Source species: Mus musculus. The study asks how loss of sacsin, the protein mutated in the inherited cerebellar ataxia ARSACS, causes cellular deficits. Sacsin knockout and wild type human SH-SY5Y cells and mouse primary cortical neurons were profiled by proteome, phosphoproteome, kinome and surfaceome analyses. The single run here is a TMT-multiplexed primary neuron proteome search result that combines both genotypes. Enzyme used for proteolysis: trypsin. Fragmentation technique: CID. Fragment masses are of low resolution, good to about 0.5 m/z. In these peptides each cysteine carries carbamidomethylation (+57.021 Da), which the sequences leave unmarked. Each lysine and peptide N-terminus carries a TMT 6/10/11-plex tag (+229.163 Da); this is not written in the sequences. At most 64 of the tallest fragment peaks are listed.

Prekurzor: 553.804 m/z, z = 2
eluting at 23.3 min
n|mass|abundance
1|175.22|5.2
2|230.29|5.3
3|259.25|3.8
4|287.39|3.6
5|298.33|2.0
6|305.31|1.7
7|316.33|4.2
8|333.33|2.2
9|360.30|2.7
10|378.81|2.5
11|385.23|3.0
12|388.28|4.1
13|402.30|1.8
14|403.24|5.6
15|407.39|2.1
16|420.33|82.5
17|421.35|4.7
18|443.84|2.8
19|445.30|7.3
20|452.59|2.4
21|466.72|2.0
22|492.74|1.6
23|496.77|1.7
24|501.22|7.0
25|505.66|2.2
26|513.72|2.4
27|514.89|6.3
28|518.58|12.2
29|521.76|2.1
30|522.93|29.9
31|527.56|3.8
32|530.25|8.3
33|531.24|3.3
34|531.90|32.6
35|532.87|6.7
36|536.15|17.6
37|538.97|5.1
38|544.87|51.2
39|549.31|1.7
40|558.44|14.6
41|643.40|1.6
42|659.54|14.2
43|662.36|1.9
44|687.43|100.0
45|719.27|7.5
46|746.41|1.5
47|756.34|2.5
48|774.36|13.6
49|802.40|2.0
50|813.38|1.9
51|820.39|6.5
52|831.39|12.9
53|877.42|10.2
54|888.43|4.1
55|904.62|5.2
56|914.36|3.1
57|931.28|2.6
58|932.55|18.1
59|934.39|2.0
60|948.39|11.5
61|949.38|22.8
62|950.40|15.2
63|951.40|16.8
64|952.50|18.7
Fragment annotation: 175.22 is y1+, 333.33 is y3+, 420.33 is y4+, 719.27 is y7+, 820.39 is y8+, 287.39 is b1+, 388.28 is b2+, 445.30 is b3+, 558.44 is b4+, 687.43 is b5+, 774.36 is b6+, 831.39 is b7+, 932.55 is b8+, 316.33 is y3-NH3+, 403.24 is y4-NH3+, 802.40 is y8-H2O+, 756.34 is b6-H2O+, 914.36 is b8-H2O+, 904.62 is a8+, 544.87 is parent-H2O++, 421.35 is y4+ iso1
Candidates, best first:
- GTGLESGTR (high, 99%)
Modifications: only the fixed ones
Chemical formula: C42[13C]4H80N13[15N]O17
Monoisotopic mass: 1105.5930 Da
Backbone bonds with an ion: 8 of 8
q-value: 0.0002
Order not shown by the fragments: none